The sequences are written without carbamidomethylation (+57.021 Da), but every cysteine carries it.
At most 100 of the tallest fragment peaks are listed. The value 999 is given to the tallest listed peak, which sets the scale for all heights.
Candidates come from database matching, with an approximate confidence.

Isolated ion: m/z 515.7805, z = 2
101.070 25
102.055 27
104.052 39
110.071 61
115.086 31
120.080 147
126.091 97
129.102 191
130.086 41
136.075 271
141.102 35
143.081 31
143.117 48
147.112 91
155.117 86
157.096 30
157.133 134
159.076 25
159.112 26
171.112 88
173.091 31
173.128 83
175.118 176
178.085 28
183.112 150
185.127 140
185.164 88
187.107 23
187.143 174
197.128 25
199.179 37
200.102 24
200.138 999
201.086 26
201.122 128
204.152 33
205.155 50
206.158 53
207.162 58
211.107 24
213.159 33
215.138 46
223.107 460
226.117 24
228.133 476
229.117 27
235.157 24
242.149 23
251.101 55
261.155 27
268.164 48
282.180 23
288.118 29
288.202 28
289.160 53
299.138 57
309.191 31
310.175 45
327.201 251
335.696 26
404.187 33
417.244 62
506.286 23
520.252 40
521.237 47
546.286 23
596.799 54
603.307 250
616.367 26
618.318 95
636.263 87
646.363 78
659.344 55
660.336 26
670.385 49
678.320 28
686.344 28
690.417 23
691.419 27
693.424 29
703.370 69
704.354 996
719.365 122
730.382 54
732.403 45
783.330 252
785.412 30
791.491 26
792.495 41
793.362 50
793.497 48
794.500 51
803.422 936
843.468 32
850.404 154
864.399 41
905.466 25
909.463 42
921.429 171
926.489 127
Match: NLVTGEIER
How sure: 99%
Molecular formula: C43H75N13O16
Theoretical neutral mass: 1029.5455 Da
Precursor error: +0.9 ppm
Backbone bonds with an ion: 6 of 8
Observed mass: 1029.546 Da
Order not fixed by the main ion series: N1-L2, I7-E8
Interpreted peaks: 200.138 = a2; 704.354 = y6; 803.422 = y7; 228.133 = b2; 327.201 = b3; 603.307 = y5; 175.118 = y1; 183.112 = int VT-H2O; 201.122 = int VT; 185.164 = int LV-CO; 173.128 = int VT-CO; 417.244 = y3; 310.175 = b3-NH3; 213.159 = int LV; 309.191 = b3-H2O; 785.412 = y7-H2O; 288.118 = int TGE; 686.344 = y6-H2O; 102.055 = immonium E; 159.076 = int TG; 211.107 = b2-NH3; 546.286 = y4

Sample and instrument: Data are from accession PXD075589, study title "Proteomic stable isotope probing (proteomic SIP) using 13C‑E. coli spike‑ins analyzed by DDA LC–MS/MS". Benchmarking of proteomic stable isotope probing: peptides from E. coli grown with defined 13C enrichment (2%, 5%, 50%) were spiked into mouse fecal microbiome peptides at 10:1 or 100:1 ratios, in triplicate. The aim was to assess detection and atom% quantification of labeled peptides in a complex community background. Sample conditions: organism: mouse gut microbiome with Escherichia coli spike-in; material: feces peptides spiked with E. coli peptides; treatment: 13C-labeled E. coli peptide spike-in; dose: 50 atom% 13C. Digestion: trypsin. How were the spectra acquired? On Orbitrap Fusion, using HCD.